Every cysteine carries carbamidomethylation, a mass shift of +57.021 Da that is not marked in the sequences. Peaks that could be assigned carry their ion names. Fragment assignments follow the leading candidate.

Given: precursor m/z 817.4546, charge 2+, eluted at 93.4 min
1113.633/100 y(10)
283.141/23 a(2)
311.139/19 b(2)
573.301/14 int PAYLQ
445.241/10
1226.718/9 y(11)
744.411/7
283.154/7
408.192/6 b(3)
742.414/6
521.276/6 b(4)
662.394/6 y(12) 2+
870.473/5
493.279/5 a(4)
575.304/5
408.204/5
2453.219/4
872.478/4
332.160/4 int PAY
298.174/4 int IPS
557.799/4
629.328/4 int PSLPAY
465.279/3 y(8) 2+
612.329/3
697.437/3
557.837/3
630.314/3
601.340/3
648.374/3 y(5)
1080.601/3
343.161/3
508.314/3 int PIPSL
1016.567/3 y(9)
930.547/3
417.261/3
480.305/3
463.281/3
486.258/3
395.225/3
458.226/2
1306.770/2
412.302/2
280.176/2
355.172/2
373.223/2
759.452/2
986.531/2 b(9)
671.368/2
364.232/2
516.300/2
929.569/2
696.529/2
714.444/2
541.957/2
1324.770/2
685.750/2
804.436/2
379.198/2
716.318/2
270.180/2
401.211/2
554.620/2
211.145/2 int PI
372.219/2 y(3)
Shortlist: {"FYPIPSLPAYLQPK": "99%"}
Formula: C82H120N16O19
Calculated monoisotopic mass: 1632.8916 Da
Share of listed intensity explained: 61%
Organism: Schizosaccharomyces pombe

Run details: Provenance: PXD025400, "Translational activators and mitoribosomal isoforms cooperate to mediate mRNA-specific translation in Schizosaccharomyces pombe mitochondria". Taxonomy: Schizosaccharomyces pombe 927. Experimental condition: material: mitochondria; extract: anti-cMyc immunoprecipitate. Digestion: trypsin. Which instrument? timsTOF Pro.